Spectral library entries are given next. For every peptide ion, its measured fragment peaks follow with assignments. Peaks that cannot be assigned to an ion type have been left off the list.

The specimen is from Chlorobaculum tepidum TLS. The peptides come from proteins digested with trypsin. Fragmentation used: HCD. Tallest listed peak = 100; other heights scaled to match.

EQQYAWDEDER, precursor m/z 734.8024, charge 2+
<peaks>
240.10 → 84 <b2-H2O+>
241.08 → 9 <b2-NH3+>
245.08 → 8 <internal DE>
257.12 → 8 <internal QQ>
258.11 → 23 <b2+>
304.16 → 100 <y2+>
363.17 → 7 <internal QYA>
368.16 → 82 <b3-H2O+>
386.17 → 13 <b3+>
402.16 → 8 <y3-NH3+>
419.19 → 15 <y3+>
530.22 → 7 <y4-H2O+>
531.22 → 14 <b4-H2O+>
548.23 → 37 <y4+>
597.25 → 7 <y9-H2O++>
663.26 → 41 <y5+>
849.34 → 70 <y6+>
920.37 → 83 <y7+>
1083.44 → 62 <y8+>
1194.47 → 19 <y9-NH3+>
1211.49 → 24 <y9+>
</peaks>
How sure: 99%

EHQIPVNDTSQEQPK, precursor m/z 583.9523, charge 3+
<peaks>
197.13 → 17 <internal PV>
216.10 → 12 <internal SQ>
230.08 → 14 <internal ND>
244.17 → 57 <y2+>
249.10 → 18 <b2-H2O+>
267.11 → 34 <b2+>
303.15 → 16 <b5++>
306.16 → 13 <y5-H2O++>
377.16 → 43 <b3-H2O+>
395.17 → 98 <b3+>
426.20 → 17 <internal PVND>
490.24 → 31 <b4-H2O+>
501.27 → 25 <y4+>
508.25 → 100 <b4+>
605.30 → 18 <b5+>
612.30 → 13 <y5-NH3+>
629.33 → 39 <y5+>
704.37 → 20 <b6+>
716.36 → 81 <y6+>
817.40 → 34 <y7+>
932.43 → 38 <y8+>
1028.47 → 17 <y9-H2O+>
1046.47 → 22 <y9+>
</peaks>
How sure: 99%

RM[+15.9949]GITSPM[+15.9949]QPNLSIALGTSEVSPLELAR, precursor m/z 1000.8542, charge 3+
<peaks>
212.10 → 44 <internal PN>
245.10 → 16 <internal PM[+15.9949]>
359.24 → 21 <y3+>
598.33 → 15 <b6-CH4SO+>
623.29 → 18 <b11++>
662.33 → 48 <b6+>
679.83 → 28 <b12++>
698.42 → 34 <y6+>
785.45 → 54 <y7+>
884.52 → 19 <y8+>
970.47 → 39 <b9-CH4SO+>
1013.57 → 36 <y9+>
1034.48 → 77 <b9+>
1100.60 → 37 <y10+>
1201.64 → 43 <y11+>
1240.66 → 24 <y12-H2O+>
1258.66 → 100 <y12+>
1353.73 → 16 <y13-H2O+>
1371.74 → 34 <y13+>
1442.79 → 46 <y14+>
</peaks>
How sure: 99%

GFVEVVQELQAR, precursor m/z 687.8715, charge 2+
<peaks>
199.14 → 8 <internal VV>
201.12 → 35 <internal VE-CO>
205.10 → 52 <b2+>
228.13 → 24 <internal VQ>
229.12 → 45 <internal VE>
242.15 → 16 <internal LQ>
246.16 → 16 <y2+>
258.11 → 14 <internal QE>
304.17 → 47 <b3+>
313.19 → 13 <internal LQA>
328.19 → 16 <internal VEV>
374.21 → 22 <y3+>
405.22 → 11 <a4+>
433.21 → 22 <b4+>
487.30 → 32 <y4+>
616.34 → 25 <y5+>
744.40 → 84 <y6+>
843.47 → 100 <y7+>
942.54 → 64 <y8+>
1071.58 → 78 <y9+>
</peaks>
How sure: 99%